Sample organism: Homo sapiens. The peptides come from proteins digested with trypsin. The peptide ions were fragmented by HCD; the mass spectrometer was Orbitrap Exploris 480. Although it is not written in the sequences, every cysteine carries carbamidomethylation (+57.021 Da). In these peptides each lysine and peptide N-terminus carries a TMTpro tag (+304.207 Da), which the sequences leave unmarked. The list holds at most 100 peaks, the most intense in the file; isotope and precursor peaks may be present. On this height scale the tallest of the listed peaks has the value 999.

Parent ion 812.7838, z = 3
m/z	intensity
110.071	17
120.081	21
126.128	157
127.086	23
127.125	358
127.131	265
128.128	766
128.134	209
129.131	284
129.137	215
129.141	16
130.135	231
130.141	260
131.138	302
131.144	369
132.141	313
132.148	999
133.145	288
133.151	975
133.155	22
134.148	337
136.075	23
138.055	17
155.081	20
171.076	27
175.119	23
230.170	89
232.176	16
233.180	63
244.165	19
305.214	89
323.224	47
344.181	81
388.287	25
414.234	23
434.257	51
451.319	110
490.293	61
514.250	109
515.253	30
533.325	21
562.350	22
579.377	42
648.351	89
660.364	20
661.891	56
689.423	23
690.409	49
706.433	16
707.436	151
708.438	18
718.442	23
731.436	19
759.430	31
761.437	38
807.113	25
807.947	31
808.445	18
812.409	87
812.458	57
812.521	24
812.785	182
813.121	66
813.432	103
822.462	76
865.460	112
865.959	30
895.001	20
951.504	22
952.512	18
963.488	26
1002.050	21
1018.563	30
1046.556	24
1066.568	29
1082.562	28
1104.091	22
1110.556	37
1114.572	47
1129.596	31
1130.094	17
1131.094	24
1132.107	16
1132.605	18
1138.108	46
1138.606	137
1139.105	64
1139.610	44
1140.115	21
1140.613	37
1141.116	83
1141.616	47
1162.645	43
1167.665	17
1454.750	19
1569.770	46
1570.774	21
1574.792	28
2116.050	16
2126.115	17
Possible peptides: none found